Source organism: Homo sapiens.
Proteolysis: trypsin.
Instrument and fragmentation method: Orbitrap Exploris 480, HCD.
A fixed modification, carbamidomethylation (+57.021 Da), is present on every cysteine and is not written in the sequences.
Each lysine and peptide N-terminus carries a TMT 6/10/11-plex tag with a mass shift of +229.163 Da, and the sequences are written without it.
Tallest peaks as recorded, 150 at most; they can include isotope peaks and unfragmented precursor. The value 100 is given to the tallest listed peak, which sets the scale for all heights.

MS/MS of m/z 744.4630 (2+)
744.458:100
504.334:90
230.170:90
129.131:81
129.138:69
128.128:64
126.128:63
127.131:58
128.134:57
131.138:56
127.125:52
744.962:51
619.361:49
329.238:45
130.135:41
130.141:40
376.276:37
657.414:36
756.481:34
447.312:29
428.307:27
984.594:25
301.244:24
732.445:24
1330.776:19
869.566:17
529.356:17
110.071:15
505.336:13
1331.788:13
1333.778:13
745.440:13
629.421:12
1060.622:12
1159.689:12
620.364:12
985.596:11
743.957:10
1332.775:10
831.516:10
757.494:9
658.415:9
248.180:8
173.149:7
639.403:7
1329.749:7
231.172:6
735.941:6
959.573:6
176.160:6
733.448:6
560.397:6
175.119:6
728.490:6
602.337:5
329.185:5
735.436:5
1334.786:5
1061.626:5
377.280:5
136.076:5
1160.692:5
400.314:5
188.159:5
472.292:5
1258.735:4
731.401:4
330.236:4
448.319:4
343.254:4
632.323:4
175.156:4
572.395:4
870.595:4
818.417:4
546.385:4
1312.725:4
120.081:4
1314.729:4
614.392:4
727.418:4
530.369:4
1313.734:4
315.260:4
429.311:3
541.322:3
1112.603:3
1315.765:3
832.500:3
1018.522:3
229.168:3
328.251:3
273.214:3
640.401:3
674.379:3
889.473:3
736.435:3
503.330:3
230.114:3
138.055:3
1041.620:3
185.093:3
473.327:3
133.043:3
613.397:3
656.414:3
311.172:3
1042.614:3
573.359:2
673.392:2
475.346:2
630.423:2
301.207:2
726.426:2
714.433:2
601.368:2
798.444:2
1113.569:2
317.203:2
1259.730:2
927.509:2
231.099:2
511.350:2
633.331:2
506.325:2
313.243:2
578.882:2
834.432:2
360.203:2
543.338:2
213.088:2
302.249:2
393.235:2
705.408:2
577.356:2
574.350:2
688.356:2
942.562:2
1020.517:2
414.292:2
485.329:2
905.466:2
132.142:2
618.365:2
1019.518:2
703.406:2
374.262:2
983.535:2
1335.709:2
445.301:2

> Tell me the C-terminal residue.
K, that is, lysine.

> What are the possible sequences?
VVTQVIN(+0.98)GAK
Assignment confidence: 0.99

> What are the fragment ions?
| m/z | ion |
|---|---|
| 504.334 | y3 |
| 230.170 | cleaved tag |
| 129.131 | tag reporter |
| 129.138 | tag reporter |
| 128.128 | tag reporter |
| 126.128 | tag reporter |
| 127.131 | tag reporter |
| 128.134 | tag reporter |
| 131.138 | tag reporter |
| 127.125 | tag reporter |
| 619.361 | y4 |
| 329.238 | b1 |
| 130.135 | tag reporter |
| 130.141 | tag reporter |
| 376.276 | y1 |
| 657.414 | b4 |
| 756.481 | b5 |
| 447.312 | y2 |
| 428.307 | b2 |
| 984.594 | b7 |
| 301.244 | a1 |
| 732.445 | y5 |
| 869.566 | b6 |
| 529.356 | b3 |
| 505.336 | y3 13C |
| 629.421 | a4 |
| 1060.622 | y8 |
| 1159.689 | y9 |
| 620.364 | y4 13C |
| 985.596 | b7 13C |
| 831.516 | y6 |
| 658.415 | b4 13C |
| 639.403 | b4-H2O |
| 231.172 | cleaved tag 13C |
| 959.573 | y7 |
| 733.448 | y5 13C |
| 728.490 | a5 |
| 602.337 | y4-NH3 |
| 329.185 | internal-VTQ |
| 1061.626 | y8 13C |
| 377.280 | y1 13C |
| 1160.692 | y9 13C |
| 400.314 | a2 |
| 448.319 | y2 13C |
| 429.311 | b2 13C |
| 640.401 | b4-H2O 13C |
| 230.114 | internal-TQ |
| 1041.620 | b8 |
| 311.172 | internal-VTQ-H2O |
| 630.423 | a4 13C |
| 511.350 | b3-H2O |
| 302.249 | a1 13C |
| 132.142 | tag reporter 13C |

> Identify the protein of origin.
Neurexin-3 (NRXN3, Q9Y4C0), residues 975 to 984.

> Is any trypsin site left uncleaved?
Missed cleavages: none.